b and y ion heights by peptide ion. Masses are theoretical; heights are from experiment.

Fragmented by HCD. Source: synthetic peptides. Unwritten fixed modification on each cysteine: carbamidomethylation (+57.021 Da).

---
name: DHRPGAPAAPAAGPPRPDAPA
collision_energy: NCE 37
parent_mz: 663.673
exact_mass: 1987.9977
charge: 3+
peaks:
  873.4326: 100  # b9
  877.4526: 94  # y9
  820.4312: 72  # y8
  948.4897: 71  # y10
  401.7014: 69  # b8^2+
  187.1077: 67  # y2
  437.2199: 66  # b9^2+
  634.3056: 62  # b6
  1019.5269: 42  # y11
  366.1828: 40  # b7^2+
  802.3954: 38  # b8
  1116.5796: 34  # y12
  723.3784: 31  # y7
  808.9238: 31  # b17^2+
  866.4373: 26  # b18^2+
  485.7463: 24  # b10^2+
  409.1942: 20  # b3
  317.6564: 19  # b6^2+
  521.2649: 17  # b11^2+
  410.7192: 14  # y8^2+
  253.0931: 12  # b2
  558.7935: 9  # y12^2+
  1169.5811: 6  # b13
  258.1448: 5  # y3
  470.2245: 5  # y5
  626.3256: 5  # y6
  760.3975: 5  # b16^2+
  556.7834: 4  # b12^2+
  901.9559: 4  # b19^2+
  950.4822: 3  # b20^2+
  1041.5225: 3  # b11
  585.2941: 2  # b13^2+
  1112.5596: 2  # b12
  1187.6167: 2  # y13

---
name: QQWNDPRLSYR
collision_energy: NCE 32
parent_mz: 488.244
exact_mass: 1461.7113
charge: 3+
peaks:
  396.2298: 100  # y6^2+
  603.8044: 6  # y9^2+
  175.1190: 2  # y1
  510.7647: 2  # y8^2+
  538.2984: 2  # y4
  257.1244: 1  # b2

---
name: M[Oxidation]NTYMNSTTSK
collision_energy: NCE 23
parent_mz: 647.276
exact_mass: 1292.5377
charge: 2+
peaks:
  262.0856: 100  # b2
  931.4189: 84  # y8
  1032.4667: 68  # y9
  768.3557: 63  # y7
  363.1333: 37  # b3
  637.3151: 37  # y6
  523.2722: 16  # y5
  234.1448: 11  # y2
  335.1925: 11  # y3
  436.2402: 11  # y4
  526.1966: 11  # b4
  1146.5095: 11  # y10

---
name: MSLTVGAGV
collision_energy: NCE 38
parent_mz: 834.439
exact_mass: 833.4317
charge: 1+
peaks:
  219.0798: 100  # b2
  175.1077: 51  # y2
  433.2115: 29  # b4
  332.1638: 23  # b3
  303.1663: 17  # y4
  246.1448: 14  # y3
  118.0863: 8  # y1
  402.2347: 8  # y5
  589.3014: 1  # b6